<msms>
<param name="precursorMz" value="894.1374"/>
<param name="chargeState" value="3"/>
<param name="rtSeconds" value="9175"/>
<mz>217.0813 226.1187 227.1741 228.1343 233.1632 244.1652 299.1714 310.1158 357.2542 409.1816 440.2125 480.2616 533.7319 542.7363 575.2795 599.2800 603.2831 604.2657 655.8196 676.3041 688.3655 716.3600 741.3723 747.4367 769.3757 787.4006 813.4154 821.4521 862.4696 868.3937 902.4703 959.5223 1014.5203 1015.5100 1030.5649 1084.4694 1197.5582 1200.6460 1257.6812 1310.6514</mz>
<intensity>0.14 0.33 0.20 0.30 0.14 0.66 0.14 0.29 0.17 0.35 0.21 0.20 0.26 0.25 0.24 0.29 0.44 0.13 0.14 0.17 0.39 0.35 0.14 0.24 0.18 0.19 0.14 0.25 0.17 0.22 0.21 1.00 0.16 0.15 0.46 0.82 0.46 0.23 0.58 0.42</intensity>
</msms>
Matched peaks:
ion	m/z
y2	244.1652
y3	357.2542
y7	747.4367
y8	862.4696
y9	959.5223
y9²⁺	480.2616
y10	1030.5649
y12	1200.6460
y13	1257.6812
b3	310.1158
b4	409.1816
b8	868.3937
b10	1084.4694
b10²⁺	542.7363
b11	1197.5582
b11²⁺	599.2800
b12	1310.6514
b12²⁺	655.8196
b15²⁺	769.3757
b10-H2O²⁺	533.7319
b21-H2O²⁺	1015.5100
internal SE	217.0813
internal PQ	226.1187
internal IL	227.1741
internal LGG	228.1343
internal GGLA	299.1714
internal DVPQ	440.2125
Candidates:
* GHDVPQSFSEILLGGLAPDGGLYLPK (confidence 0.99)
Calculated mass: 2679.3908 Da
Mass error: -0.2 ppm
Bonds covered: 15 of 25
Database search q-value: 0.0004
From protein: Threonine synthase (thrC, Q1LLY2)
Residues: 8-33
Protein's organism: Cupriavidus metallidurans
Neutral mass: 2679.390 Da

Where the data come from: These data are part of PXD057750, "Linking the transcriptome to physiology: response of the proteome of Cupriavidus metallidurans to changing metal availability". Species of origin: Cupriavidus metallidurans CH34. Experimental condition: medium: Tris-buffered mineral salt medium with sodium gluconate. Cleaved with trypsin. Run on Orbitrap Exploris 480, fragmented with HCD.